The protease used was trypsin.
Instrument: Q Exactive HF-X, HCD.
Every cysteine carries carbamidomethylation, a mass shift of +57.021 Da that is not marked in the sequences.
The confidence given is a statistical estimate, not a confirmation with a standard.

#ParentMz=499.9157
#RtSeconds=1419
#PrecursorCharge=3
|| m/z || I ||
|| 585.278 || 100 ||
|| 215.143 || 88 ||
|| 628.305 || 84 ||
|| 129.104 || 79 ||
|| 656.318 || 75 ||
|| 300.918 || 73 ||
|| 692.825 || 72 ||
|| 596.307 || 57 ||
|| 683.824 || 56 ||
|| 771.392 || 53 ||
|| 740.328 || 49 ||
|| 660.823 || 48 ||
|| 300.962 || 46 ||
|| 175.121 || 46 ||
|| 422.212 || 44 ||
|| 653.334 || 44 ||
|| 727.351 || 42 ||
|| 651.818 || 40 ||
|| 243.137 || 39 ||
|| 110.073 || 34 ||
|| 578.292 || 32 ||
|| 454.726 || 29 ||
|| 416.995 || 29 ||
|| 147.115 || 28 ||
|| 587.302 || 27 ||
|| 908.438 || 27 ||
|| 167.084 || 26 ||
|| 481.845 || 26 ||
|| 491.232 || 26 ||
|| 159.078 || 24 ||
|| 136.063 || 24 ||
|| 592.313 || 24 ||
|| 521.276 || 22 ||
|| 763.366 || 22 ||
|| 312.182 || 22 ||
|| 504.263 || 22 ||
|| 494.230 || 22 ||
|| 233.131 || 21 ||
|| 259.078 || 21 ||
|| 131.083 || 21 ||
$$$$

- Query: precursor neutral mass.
  1496.725 Da, calculated as (m/z − 1.00728) × 3.

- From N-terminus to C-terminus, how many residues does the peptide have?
  Peptide length = 13 residues.

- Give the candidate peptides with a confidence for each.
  {"IETM(ox)VHSVGHSER": 0.99}

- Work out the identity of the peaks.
  * 585.278 = y(5)
* 215.143 = a(2)
* 628.305 = y(11)^2+
* 692.825 = y(12)^2+
* 596.307 = y(11)-64^2+
* 683.824 = y(12)-18^2+
* 771.392 = y(7)
* 660.823 = y(12)-64^2+
* 175.121 = y(1)
* 727.351 = b(6)
* 243.137 = b(2)
* 110.073 = imm. H
* 454.726 = y(8)^2+
* 908.438 = y(8)
* 504.263 = y(9)^2+

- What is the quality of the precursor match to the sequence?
  From the calculated m/z, 499.9087, an error of +14.1 ppm follows.

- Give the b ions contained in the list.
  b2 and b6.